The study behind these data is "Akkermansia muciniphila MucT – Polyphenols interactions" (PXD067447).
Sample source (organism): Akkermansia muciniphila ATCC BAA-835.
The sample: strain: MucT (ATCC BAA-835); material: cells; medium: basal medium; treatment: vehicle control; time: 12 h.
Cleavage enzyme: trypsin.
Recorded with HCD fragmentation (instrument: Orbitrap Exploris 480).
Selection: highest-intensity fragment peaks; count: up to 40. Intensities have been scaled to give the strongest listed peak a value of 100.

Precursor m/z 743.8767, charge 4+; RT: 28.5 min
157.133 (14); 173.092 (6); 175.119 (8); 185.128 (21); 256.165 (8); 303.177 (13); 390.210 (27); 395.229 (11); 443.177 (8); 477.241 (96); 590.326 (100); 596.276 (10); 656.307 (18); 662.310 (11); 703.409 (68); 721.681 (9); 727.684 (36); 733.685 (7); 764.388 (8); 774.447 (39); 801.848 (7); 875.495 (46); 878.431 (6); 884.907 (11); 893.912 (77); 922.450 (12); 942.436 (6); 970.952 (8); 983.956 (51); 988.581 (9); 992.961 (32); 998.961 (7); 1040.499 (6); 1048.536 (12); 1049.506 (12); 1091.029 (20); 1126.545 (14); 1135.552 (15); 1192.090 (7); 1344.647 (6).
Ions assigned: 157.13 [a2]; 173.09 [internal-TA]; 175.12 [y1]; 185.13 [b2]; 256.17 [b3]; 303.18 [y3]; 390.21 [y4]; 443.18 [internal-PETD]; 477.24 [y5]; 590.33 [y6]; 596.28 [b17 3+]; 662.31 [b19 3+]; 703.41 [y7]; 733.69 [b21 3+]; 774.45 [y8]; 875.50 [y9]; 884.91 [b17-H2O 2+]; 893.91 [b17 2+]; 922.45 [b9]; 942.44 [b18 2+]; 983.96 [b19-H2O 2+]; 988.58 [y10]; 992.96 [b19 2+]; 1040.50 [b20-H2O 2+]; 1049.51 [b20 2+]; 1091.03 [b21-H2O 2+]; 1126.55 [b22-H2O 2+]; 1135.55 [b22 2+]; 1192.09 [b23 2+]; 1344.65 [b13]
Proposed sequence: LAAFGSTHHPSHTPETDPTLTALISSGAR
Match probability: 0.99
PTMs: none
Precursor error: -0.4 ppm
Matched intensity: 86%
Backbone bonds with an ion: 15 of 28
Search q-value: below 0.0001
Species: Akkermansia muciniphila